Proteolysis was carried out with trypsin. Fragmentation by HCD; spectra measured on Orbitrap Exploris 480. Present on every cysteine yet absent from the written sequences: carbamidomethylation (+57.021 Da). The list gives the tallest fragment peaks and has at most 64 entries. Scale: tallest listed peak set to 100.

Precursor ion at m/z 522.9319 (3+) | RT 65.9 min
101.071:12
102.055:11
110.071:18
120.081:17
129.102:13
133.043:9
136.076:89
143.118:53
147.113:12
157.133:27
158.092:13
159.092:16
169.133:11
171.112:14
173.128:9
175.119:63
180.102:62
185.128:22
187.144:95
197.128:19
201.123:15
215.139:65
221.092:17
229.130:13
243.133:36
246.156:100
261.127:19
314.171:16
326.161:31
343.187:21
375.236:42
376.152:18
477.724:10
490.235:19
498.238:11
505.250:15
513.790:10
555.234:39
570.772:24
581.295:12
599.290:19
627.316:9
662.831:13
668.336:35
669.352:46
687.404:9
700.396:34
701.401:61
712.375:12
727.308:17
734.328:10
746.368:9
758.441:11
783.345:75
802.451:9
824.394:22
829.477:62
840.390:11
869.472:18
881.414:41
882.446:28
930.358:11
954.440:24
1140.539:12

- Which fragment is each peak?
  175.119 is y1; 498.238 is y4; 727.308 is y6; 840.390 is y7; 954.440 is y8; 477.724 is y8^2; 1140.539 is y10; 570.772 is y10^2; 627.316 is y11^2; 662.831 is y12^2; 243.133 is b2; 314.171 is b3; 158.092 is y1-NH3; 215.139 is a2; 102.055 is Imm-E; 110.071 is Imm-H

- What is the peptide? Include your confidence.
  LEALSVNLNDHGER
ID confidence: 99%
Next best: none in contention

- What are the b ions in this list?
  b2 and b3.

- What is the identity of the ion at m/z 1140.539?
  Peak m/z 1140.539 -> y10: the last 10 residues (SVNLNDHGER), charge 1+.

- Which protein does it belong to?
  Transmembrane protein (RL2654, Q1MFY1, Rhizobium johnstonii), residues 356 to 369 (not unique: other genes encoding it, 16).